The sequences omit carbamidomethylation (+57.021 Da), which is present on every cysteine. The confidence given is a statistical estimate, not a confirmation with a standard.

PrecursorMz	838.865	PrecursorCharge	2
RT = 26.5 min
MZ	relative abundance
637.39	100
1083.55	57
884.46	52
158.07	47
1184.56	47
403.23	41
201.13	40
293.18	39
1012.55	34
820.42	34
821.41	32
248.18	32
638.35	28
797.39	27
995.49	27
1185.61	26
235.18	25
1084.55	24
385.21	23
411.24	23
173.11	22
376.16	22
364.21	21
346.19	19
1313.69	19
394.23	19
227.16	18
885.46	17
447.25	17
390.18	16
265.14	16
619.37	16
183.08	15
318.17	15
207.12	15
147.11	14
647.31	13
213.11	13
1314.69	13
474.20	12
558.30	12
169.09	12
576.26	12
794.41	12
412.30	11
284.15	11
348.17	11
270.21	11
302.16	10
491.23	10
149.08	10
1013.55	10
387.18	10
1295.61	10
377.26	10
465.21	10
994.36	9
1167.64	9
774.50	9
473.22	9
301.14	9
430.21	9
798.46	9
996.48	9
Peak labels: y1 +K at 147.11; y2 +T at 248.18; y3 +Y at 411.24; y5 +PE at 637.39; y6 +C at 797.39; y7 +S at 884.46; y8 +Q at 1012.55; y9 +A at 1083.55; y10 +T at 1184.56; y11 +E at 1313.69; y13(2+) +AY at 774.50; b2 +EA at 201.13; b3 +Y at 364.21; y3-17 at 394.23; y5-18 at 619.37; y8-17 at 995.49; y11-18 at 1295.61; b2-18 at 183.08; b3-18 at 346.19; b5-18 at 576.26; b6-18 at 647.31; a2 at 173.11; a4 at 465.21; y5 M+1 at 638.35; y6 M+1 at 798.46; y7 M+1 at 885.46; y8-17 M+1 at 996.48; y8 M+1 at 1013.55; y9 M+1 at 1084.55; y10 M+1 at 1185.61; y11 M+1 at 1314.69
Proposed sequence: EAYETAQSCPEYTK
Certainty: firm, 99%
Other candidates: n/a
Modifications: only the fixed ones; Elemental formula: C71H105N17O28S; Calculated monoisotopic mass: 1675.7036 Da; Bonds covered: 12 of 13; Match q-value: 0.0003; Protein match: 2-oxoglutarate dehydrogenase subunit, putative (Tb11.47.0004, Q387A7); Protein positions: 541-554; Protein's organism: Trypanosoma brucei; Order not shown by the fragments: P10-E11

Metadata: Sample origin: Trypanosoma brucei. The sample: strain: procyclic form 29-13; material: mitochondrial extract; extract: streptavidin pulldown of biotinylated proteins; genotype: RESC8-TurboID, RESC14 RNAi. The peptides come from proteins digested with trypsin. Instrument used: Orbitrap Fusion Lumos. Fragmentation used: HCD. Fragments were measured at unit resolution, so match them within 0.5 m/z.